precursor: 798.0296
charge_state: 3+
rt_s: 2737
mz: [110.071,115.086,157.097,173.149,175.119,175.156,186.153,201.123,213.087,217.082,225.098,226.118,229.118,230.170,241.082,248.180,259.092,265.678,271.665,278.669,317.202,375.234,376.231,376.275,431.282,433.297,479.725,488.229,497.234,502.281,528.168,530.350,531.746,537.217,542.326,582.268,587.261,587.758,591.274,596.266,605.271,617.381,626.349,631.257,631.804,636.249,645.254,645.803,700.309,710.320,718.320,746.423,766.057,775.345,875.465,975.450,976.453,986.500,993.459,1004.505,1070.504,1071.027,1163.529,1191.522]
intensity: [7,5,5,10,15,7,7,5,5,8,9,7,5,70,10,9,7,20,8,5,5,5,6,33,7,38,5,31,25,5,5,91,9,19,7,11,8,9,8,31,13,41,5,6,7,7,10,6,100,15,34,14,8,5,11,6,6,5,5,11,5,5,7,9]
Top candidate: (+229.16)-SRS(+79.97)TC(+57.02)GDSEVEEESPGK(+229.16) (confidence 85%); else something unlisted (confidence 15%)
Modified residues: a TMT 6/10/11-plex tag on the N-terminus, phosphorylation on S3, carbamidomethylation on C5 and a TMT 6/10/11-plex tag on K17 | Calculated monoisotopic mass: 2391.0667 Da | Mass error: +0.1 ppm | Intensity explained: 58% | Backbone bonds with an ion: 10 of 16 | Neutral mass: 2391.067 Da | Order not shown by the fragments: R2-D7, S8-E9
Peak annotations:
201.123 int EV-CO
217.082 int SE
229.118 int EV
230.170 intact tag
241.082 int EE-H2O
259.092 int EE
265.678 y3²⁺
271.665 b3-H3PO4²⁺
317.202 b1
376.275 y1
433.297 y2
488.229 b7-H3PO4²⁺
530.350 y3
531.746 b8-H3PO4²⁺
537.217 b7²⁺
542.326 b3-H3PO4
596.266 b9-H3PO4²⁺
617.381 y4
636.249 b9-H2O²⁺
645.254 b9²⁺
645.803 b10-H3PO4²⁺
710.320 b11-H3PO4²⁺
746.423 y5
875.465 y6
975.450 b7-H3PO4
976.453 b7-H3PO4 isotope
986.500 y7-H2O
1004.505 y7
1191.522 b9-H3PO4

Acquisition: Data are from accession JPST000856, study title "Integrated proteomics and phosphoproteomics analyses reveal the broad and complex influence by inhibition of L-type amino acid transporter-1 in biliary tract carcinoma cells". Species of origin: Homo sapiens. Recorded for this sample: strain: KKU-055; material: biliary tract cancer cells; extract: IMAC phosphopeptide enrichment. Proteins were subjected to digestion with trypsin. The mass spectrometer was Q Exactive.